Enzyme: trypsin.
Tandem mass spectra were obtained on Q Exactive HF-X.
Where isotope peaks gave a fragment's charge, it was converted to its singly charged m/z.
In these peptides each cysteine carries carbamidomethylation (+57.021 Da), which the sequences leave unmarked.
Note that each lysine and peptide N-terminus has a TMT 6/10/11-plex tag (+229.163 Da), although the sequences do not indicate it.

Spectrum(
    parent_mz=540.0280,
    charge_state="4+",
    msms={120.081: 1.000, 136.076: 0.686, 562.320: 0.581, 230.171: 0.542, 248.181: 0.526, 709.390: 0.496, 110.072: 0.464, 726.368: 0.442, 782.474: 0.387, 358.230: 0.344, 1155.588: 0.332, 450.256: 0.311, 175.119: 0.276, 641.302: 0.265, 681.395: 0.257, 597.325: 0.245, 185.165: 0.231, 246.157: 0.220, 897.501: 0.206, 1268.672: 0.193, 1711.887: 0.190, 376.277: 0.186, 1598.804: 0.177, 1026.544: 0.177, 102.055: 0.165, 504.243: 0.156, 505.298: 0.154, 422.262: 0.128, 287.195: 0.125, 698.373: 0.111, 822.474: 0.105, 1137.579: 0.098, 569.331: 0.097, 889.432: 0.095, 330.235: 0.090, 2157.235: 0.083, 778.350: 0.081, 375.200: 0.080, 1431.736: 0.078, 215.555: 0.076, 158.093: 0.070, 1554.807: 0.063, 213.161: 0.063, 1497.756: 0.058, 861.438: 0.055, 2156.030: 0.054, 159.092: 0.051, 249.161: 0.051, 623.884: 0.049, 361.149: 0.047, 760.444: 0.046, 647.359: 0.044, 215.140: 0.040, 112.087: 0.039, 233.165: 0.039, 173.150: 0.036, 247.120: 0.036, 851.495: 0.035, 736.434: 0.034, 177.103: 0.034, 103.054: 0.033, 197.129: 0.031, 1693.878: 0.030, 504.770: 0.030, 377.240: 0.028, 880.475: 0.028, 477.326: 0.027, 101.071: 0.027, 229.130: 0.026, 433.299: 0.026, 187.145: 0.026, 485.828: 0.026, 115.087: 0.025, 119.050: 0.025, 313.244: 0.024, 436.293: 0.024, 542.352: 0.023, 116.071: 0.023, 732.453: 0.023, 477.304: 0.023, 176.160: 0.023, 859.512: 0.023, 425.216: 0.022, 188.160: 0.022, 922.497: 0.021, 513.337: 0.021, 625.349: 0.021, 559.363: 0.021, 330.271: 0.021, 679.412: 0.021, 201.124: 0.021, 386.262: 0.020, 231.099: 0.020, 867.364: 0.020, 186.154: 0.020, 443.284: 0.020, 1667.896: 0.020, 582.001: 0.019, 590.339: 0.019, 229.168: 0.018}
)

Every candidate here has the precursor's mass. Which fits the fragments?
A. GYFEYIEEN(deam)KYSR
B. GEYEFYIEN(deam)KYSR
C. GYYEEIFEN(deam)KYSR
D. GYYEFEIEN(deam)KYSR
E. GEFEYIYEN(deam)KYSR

A, GYFEYIEEN(deam)KYSR.

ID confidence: 0.99
Fragment ions: 102.055 = imm. E, 112.087 = imm. R-NH3, 120.081 = imm. F, 136.076 = imm. Y, 158.093 = y1-NH3, 175.119 = y1, 230.171 = cleaved tag, 287.195 = b1, 422.262 = a2, 425.216 = y3, 450.256 = b2, 504.770 = y6-H2O(2+), 569.331 = a3, 597.325 = b3, 698.373 = a4, 726.368 = b4, 782.474 = y4, 861.438 = a5, 880.475 = y5-NH3, 889.432 = b5, 897.501 = y5, 1026.544 = y6, 1137.579 = y7-H2O, 1155.588 = y7, 1268.672 = y8, 1431.736 = y9